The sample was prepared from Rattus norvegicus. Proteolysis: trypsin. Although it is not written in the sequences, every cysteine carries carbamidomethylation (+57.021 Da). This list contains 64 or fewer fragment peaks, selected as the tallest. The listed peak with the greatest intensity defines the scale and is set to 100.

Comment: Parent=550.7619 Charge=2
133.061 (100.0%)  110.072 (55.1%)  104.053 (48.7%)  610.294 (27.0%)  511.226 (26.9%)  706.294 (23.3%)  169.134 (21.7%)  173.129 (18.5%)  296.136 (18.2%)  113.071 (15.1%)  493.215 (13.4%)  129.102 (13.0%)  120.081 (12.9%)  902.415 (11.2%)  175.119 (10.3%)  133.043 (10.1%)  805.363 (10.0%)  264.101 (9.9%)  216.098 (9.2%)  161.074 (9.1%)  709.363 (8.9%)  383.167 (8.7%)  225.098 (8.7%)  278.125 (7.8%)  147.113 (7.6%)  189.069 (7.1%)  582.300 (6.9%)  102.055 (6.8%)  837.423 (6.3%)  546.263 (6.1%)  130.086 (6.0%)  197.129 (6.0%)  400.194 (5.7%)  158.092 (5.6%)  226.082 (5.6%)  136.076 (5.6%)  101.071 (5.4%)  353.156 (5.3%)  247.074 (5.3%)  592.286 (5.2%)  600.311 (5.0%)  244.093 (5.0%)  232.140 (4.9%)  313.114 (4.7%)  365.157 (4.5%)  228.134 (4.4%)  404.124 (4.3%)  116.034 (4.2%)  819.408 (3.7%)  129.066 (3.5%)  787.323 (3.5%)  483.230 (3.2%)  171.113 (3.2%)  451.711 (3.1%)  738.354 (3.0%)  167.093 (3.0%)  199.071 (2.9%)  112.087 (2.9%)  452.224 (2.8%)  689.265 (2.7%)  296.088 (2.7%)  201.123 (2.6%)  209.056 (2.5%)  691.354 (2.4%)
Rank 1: SAHSQVVAGMN (99%)
Mods: none | Theoretical neutral mass: 1099.5080 Da | Error: +1.1 ppm | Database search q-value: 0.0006 | Observed mass: 1099.509 Da | Cleavage: one end was not made by the enzyme
Assigned peaks: 133.061 y1; 264.101 y2; 296.136 b3; 383.167 b4; 511.226 b5; 610.294 b6; 709.363 b7; 837.423 b9; 116.034 y1-NH3; 247.074 y2-NH3; 278.125 b3-H2O; 365.157 b4-H2O; 493.215 b5-H2O; 592.286 b6-H2O; 691.354 b7-H2O; 819.408 b9-H2O; 483.230 a5; 582.300 a6; 129.066 AG internal; 161.074 GM-CO internal; 171.113 VA internal; 189.069 GM internal; 216.098 SQ internal; 225.098 HS internal; 228.134 QV internal; 353.156 HSQ internal; 452.224 HSQV internal; 101.071 imm Q; 104.053 imm M; 110.072 imm H